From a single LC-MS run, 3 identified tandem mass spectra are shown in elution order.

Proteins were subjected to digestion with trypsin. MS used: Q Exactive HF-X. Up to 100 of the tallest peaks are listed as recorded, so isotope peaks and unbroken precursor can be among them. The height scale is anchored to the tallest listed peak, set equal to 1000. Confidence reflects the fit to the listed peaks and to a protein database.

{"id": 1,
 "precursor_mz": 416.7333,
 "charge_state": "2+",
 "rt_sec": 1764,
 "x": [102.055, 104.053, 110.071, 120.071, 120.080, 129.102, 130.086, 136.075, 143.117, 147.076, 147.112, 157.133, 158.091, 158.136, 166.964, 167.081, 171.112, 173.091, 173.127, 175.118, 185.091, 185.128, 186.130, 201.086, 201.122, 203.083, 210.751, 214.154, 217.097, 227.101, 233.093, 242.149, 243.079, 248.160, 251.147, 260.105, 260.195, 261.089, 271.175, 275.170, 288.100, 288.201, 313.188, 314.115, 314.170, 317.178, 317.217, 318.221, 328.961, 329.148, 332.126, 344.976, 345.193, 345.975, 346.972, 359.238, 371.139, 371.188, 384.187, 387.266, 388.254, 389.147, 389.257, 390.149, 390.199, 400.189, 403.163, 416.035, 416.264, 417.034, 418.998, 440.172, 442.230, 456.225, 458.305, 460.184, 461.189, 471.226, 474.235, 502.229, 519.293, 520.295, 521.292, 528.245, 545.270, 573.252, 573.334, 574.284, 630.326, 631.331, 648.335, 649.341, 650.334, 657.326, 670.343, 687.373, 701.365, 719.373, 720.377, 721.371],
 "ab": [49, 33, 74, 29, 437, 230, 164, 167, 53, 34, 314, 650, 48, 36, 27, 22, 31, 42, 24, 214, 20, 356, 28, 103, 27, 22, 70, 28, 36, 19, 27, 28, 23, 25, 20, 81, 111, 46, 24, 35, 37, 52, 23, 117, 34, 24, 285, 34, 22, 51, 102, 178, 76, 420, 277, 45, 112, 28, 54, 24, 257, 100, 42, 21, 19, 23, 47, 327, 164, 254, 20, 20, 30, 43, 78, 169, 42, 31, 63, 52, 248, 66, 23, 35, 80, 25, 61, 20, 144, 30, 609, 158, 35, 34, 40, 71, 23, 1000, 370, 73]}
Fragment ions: 147.11 y1 +K; 260.20 y2 +I; 317.22 y3 +G; 388.25 y4 +A; 519.29 y5 +M; 648.34 y6 +E; 719.37 y7 +A; 185.13 b2 +IA; 314.17 b3 +E; 129.10 y1-H2O; 130.09 y1-NH3; 630.33 y6-H2O; 701.37 y7-H2O; 157.13 a2; 143.12 internal-GI-CO; 171.11 internal-GI; 173.09 internal-AE-CO; 201.09 internal-AE; 203.08 internal-MA; 233.09 internal-EM-CO; 242.15 internal-AGI; 243.08 internal-EM-H2O; 260.11 internal-MAG; 261.09 internal-EM; 314.12 internal-AEM-H2O; 332.13 internal-AEM; 389.15 internal-EMAG; 403.16 internal-AEMA; 102.06 imm E; 104.05 imm M; 158.14 a2 isotope; 186.13 b2 isotope; 318.22 y3 isotope; 389.26 y4 isotope; 390.15 internal-EMAG isotope; 520.30 y5 isotope; 631.33 y6-H2O isotope; 649.34 y6 isotope; 720.38 y7 isotope
Candidate peptides:
1) IAEMAGIK, probability 0.99
Modified residues: none
Molecular formula: C36H65N9O11S
Monoisotopic mass: 831.4524 Da
Bonds covered: 7 of 7
Residues the ladder does not order: none

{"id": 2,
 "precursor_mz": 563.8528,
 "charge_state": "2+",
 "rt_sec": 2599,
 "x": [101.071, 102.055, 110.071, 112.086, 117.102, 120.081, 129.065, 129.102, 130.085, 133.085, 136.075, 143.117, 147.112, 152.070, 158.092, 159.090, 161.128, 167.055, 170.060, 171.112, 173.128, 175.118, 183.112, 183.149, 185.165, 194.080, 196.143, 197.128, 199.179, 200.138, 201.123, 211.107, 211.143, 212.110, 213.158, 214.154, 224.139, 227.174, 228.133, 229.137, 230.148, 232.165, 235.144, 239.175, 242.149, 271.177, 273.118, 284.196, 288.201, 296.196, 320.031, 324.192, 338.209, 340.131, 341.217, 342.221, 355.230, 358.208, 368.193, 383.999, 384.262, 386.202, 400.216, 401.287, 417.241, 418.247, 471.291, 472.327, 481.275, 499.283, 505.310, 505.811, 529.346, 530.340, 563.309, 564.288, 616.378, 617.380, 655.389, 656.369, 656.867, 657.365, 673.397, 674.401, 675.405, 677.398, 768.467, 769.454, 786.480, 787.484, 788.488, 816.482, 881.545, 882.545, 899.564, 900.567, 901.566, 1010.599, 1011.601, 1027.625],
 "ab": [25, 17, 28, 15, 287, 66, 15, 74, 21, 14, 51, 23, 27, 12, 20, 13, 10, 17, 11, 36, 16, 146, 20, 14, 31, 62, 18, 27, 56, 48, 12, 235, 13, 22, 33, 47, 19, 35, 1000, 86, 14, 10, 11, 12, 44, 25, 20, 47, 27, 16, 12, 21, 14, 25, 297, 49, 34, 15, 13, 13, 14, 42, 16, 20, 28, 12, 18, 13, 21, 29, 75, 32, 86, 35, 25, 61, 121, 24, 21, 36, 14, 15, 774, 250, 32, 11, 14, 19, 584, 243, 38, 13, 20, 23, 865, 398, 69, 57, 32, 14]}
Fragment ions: 175.12 y1 +R; 288.20 y2 +L; 401.29 y3 +I; 472.33 y4 +A; 529.35 y5 +G; 616.38 y6 +S; 673.40 y7 +G; 786.48 y8 +L; 899.56 y9 +L; 1027.63 y10 +Q; 228.13 b2 +VQ; 341.22 b3 +L; 158.09 y1-NH3; 271.18 y2-NH3; 384.26 y3-NH3; 655.39 y7-H2O; 656.37 y7-NH3; 768.47 y8-H2O; 769.45 y8-NH3; 881.55 y9-H2O; 882.55 y9-NH3; 1010.60 y10-NH3; 505.31 y10-H2O 2+; 211.11 b2-NH3; 324.19 b3-NH3; 200.14 a2; 129.07 internal-GA; 143.12 internal-LG-CO; 171.11 internal-LG; 199.18 internal-LL-CO; 214.15 internal-QL-CO; 227.17 internal-LL; 242.15 internal-QL; 273.12 internal-GSGA; 284.20 internal-LLG; 355.23 internal-QLL; 101.07 imm Q; 112.09 imm R-NH3; 212.11 b2-NH3 isotope; 229.14 b2 isotope; 342.22 b3 isotope; 505.81 y10-H2O 2+ isotope; 617.38 y6 isotope; 674.40 y7 isotope; 675.41 y7 2nd isotope; 787.48 y8 isotope; 788.49 y8 2nd isotope; 900.57 y9 isotope; 901.57 y9 2nd isotope; 1011.60 y10-NH3 isotope
Candidate peptides:
1) VQLLGSGAILR, probability 0.99
Modified residues: none
Molecular formula: C50H91N15O14
Monoisotopic mass: 1125.6870 Da
Bonds covered: 10 of 10
Residues the ladder does not order: none

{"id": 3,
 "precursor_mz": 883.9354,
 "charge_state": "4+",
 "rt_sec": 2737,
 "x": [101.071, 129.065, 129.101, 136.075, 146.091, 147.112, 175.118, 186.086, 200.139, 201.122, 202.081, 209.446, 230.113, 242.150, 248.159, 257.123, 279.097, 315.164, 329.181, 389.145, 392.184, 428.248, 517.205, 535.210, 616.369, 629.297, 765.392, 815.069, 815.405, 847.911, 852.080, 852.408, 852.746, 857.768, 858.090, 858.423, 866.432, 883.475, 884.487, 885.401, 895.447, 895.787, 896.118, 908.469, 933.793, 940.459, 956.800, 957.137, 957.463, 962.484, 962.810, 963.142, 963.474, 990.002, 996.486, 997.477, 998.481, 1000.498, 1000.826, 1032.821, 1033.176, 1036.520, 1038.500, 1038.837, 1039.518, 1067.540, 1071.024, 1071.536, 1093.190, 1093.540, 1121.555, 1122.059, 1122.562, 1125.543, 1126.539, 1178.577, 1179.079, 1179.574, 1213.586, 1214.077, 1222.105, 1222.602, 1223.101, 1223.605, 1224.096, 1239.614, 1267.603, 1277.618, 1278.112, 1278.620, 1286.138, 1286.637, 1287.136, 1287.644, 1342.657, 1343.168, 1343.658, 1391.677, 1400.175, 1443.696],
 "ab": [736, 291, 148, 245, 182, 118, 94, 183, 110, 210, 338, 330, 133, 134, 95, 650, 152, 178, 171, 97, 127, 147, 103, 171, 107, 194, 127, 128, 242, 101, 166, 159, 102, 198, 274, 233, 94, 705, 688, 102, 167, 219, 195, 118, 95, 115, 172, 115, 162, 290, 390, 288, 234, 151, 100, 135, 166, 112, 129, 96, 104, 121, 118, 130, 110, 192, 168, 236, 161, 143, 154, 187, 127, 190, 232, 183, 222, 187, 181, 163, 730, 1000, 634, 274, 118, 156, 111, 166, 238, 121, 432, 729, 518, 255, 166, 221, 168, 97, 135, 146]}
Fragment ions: 147.11 y1 +K; 248.16 y2 +T; 616.37 y6; 1071.02 y17 2+; 1121.56 y18 2+ +T; 1178.58 y19 2+ +N; 1222.11 y20 2+ +S; 815.07 y20 3+; 1286.14 y21 2+ +Q; 857.77 y21 3+; 1342.66 y22 2+ +L; 895.45 y22 3+; 962.48 y24 3+ +SN; 1038.50 y26 3+ +DL; 129.07 b2 +AG; 257.12 b3 +Q; 535.21 b5 +YD; 129.10 y1-H2O; 1213.59 y20-NH3 2+; 1277.62 y21-NH3 2+; 517.21 b5-H2O; 101.07 a2; 186.09 internal-GQ; 201.12 internal-LS; 202.08 internal-SN; 230.11 internal-TQ; 242.15 internal-LQ; 279.10 internal-YD; 315.16 internal-LSN; 329.18 internal-LQS; 428.25 internal-LSNL; 136.08 imm Y; 815.41 y20 3+ isotope; 895.79 y22 3+ isotope; 896.12 y22 3+ 2nd isotope; 962.81 y24 3+ isotope; 963.14 y24 3+ 2nd isotope; 963.47 y24 3+ 3rd isotope; 1038.84 y26 3+ isotope; 1122.06 y18 2+ isotope; 1122.56 y18 2+ 2nd isotope; 1179.08 y19 2+ isotope; 1179.57 y19 2+ 2nd isotope; 1214.08 y20-NH3 2+ isotope; 1222.60 y20 2+ isotope; 1223.10 y20 2+ 2nd isotope; 1223.61 y20 2+ 3rd isotope; 1278.11 y21-NH3 2+ isotope; 1278.62 y21-NH3 2+ 2nd isotope; 1286.64 y21 2+ isotope; 1287.14 y21 2+ 2nd isotope; 1287.64 y21 2+ 3rd isotope; 1343.17 y22 2+ isotope
Candidate peptides:
1) AGQYDLSNLQSNTYYRPSWTQTWRPGITTK, probability 0.99
Modified residues: none
Molecular formula: C158H234N44O49
Monoisotopic mass: 3531.7171 Da
Bonds covered: 14 of 29
Residues the ladder does not order: A1-G2, S7-N8, Y14-R24, P25-T28